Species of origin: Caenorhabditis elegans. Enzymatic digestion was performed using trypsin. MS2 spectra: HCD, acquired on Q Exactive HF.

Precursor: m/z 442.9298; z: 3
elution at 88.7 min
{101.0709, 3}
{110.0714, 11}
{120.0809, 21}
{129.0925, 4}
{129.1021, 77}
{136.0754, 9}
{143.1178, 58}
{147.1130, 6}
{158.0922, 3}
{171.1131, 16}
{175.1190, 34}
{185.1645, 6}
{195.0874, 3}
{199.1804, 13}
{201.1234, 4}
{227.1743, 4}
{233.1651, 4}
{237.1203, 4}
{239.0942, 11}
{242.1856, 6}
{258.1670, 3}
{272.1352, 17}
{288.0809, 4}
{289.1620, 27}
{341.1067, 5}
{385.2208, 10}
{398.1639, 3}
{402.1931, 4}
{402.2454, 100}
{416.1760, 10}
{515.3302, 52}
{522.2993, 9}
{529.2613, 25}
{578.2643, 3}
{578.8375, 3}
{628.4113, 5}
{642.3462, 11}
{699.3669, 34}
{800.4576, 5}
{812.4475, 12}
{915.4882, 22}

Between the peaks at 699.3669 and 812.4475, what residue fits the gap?
The residue mass of leucine or isoleucine (L/I) is 113.0841, which matches the gap of 113.0806.

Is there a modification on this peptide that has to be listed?
No modification to report.

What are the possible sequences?
#1 AVIKDGDILLNR | very strong, 99%

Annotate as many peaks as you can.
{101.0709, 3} n/a
{110.0714, 11} n/a
{120.0809, 21} n/a
{129.0925, 4} n/a
{129.1021, 77} n/a
{136.0754, 9} n/a
{143.1178, 58} a2
{147.1130, 6} n/a
{158.0922, 3} y1-NH3
{171.1131, 16} b2
{175.1190, 34} y1
{185.1645, 6} n/a
{195.0874, 3} n/a
{199.1804, 13} internal IL-CO
{201.1234, 4} n/a
{227.1743, 4} internal IL
{233.1651, 4} n/a
{237.1203, 4} n/a
{239.0942, 11} n/a
{242.1856, 6} internal IK
{258.1670, 3} y4^2
{272.1352, 17} y2-NH3
{288.0809, 4} internal DGD
{289.1620, 27} y2
{341.1067, 5} n/a
{385.2208, 10} y3-NH3
{398.1639, 3} n/a
{402.1931, 4} n/a
{402.2454, 100} y3
{416.1760, 10} internal KDGD
{515.3302, 52} y4
{522.2993, 9} y9^2
{529.2613, 25} n/a
{578.2643, 3} n/a
{578.8375, 3} y10^2
{628.4113, 5} y5
{642.3462, 11} n/a
{699.3669, 34} b7
{800.4576, 5} y7
{812.4475, 12} b8
{915.4882, 22} y8

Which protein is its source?
26S proteasome non-ATPase regulatory subunit 6 (rpn-7, Q20585), residues 389 to 400.